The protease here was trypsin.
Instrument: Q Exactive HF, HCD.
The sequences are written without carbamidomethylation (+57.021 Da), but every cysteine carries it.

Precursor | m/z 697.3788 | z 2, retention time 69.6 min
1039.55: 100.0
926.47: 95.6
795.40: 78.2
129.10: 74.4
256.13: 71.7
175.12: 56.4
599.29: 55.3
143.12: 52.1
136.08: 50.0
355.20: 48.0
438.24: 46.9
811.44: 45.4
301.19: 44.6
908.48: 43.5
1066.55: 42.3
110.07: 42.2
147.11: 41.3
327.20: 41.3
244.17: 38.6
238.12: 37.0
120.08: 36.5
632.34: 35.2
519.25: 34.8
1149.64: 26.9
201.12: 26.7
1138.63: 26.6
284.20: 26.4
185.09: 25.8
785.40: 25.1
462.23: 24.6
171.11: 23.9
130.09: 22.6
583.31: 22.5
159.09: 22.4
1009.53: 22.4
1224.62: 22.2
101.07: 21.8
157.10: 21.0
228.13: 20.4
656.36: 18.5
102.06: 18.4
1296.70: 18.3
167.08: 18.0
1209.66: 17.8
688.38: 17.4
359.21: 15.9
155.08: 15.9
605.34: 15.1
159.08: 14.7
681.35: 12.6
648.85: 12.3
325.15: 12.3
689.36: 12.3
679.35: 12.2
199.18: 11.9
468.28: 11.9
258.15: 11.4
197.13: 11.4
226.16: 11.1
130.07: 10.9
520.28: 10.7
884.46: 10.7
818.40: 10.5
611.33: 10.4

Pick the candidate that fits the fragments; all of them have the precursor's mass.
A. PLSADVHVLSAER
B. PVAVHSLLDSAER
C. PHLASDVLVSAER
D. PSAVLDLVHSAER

D fits best. b and y ions with a match: 6 for A, 5 for B, 4 for C and 17 for D.

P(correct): 99%
Fragment annotation: 175.12 y1, 462.23 y4, 599.29 y5, 811.44 y7, 926.47 y8, 1039.55 y9, 520.28 y9^2+, 1138.63 y10, 1209.66 y11, 605.34 y11^2+, 1296.70 y12, 648.85 y12^2+, 185.09 b2, 256.13 b3, 355.20 b4, 468.28 b5, 583.31 b6, 167.08 b2-H2O, 238.12 b3-H2O, 157.10 a2, 228.13 a3, 327.20 a4, 688.38 p-H2O^2+, 143.12 int. AV-CO, 159.08 int. SA, 171.11 int. AV, 258.15 int. SAV, 284.20 int. AVL, 102.06 Imm-E, 110.07 Imm-H